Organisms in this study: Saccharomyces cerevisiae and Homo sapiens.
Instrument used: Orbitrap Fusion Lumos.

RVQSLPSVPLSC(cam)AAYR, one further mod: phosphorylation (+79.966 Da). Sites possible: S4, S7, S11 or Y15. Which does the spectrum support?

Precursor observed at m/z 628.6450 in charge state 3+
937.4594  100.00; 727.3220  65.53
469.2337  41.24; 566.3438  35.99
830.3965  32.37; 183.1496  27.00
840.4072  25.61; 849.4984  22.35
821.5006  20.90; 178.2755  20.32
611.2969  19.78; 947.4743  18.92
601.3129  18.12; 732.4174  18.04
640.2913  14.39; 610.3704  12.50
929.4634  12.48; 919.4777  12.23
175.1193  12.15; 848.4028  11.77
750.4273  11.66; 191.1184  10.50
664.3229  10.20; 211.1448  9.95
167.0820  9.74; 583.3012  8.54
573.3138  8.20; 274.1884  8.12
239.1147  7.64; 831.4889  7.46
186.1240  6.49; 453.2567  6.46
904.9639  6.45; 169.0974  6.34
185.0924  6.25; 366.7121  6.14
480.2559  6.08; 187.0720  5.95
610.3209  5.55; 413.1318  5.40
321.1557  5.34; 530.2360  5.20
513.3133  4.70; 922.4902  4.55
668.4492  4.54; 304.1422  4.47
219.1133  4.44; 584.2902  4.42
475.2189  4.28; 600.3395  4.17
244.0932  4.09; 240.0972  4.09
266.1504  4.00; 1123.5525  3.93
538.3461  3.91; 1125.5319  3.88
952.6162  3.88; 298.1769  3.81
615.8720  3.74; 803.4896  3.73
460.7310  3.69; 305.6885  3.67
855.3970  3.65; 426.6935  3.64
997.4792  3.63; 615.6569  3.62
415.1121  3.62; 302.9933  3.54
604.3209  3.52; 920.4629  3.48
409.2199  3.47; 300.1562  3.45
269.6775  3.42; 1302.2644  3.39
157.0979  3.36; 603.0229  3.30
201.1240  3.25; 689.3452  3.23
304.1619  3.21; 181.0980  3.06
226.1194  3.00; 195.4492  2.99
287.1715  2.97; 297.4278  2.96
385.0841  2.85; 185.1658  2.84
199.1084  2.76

It is S4, and not S7, that fits b5 at 664.3229 and y10 at 1123.5525. Judged by y8(2+) at 469.2337, y6 at 727.3220 and y8 at 937.4594, the fit is to S4 and not to S11. Placement on S4 fits y8(2+) at 469.2337, y6 at 727.3220 and y8 at 937.4594; placement on Y15 does not. The site is S4, that is, RVQS(ph)LPSVPLSC(cam)AAYR.

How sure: 99%
Identified fragments:
ion	m/z
y8	937.4594
y6	727.3220
y8(2+)	469.2337
b5-98	566.3438
b7-18	830.3965
int. LP-28	183.1496
y7	840.4072
b8-98	849.4984
b8	947.4743
y5	640.2913
b8-18	929.4634
a8	919.4777
y1	175.1193
b7	848.4028
b7-98	750.4273
b5	664.3229
int. LP	211.1448
int. PS-18	167.0820
b4-98	453.2567
int. PS	185.0924
y4	480.2559
y2-17	321.1557
y10	1123.5525
int. LPS	298.1769
y3	409.2199
int. PS-28	157.0979
int. LS	201.1240